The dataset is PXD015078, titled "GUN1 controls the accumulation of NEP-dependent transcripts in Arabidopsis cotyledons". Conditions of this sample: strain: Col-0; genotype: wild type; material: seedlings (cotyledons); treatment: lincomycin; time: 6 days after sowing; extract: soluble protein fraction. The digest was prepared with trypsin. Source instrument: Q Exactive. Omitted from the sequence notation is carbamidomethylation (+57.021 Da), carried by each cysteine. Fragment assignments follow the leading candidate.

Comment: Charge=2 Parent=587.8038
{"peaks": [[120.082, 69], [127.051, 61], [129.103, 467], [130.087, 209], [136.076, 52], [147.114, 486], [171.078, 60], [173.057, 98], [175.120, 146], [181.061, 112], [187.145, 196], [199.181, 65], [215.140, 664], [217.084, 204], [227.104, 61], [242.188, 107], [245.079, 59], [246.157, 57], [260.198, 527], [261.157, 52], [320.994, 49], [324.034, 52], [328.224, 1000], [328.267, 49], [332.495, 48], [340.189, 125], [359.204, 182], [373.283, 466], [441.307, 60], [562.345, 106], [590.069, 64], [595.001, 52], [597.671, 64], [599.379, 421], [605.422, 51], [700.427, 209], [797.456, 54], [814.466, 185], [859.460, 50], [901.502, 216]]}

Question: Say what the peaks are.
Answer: 147.114 [y1] | 260.198 [y2] | 373.283 [y3] | 599.379 [y5] | 700.427 [y6] | 814.466 [y7] | 901.502 [y8] | 173.057 [b2] | 129.103 [y1-H2O] | 130.087 [y1-NH3] | 242.188 [y2-H2O] | 340.189 [int(PEL)]

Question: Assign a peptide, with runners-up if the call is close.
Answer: GDTSNTPELLK 0.99

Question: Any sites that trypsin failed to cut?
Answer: No missed sites.

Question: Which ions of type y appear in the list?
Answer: y1, y2, y3, y5, y6, y7 and y8.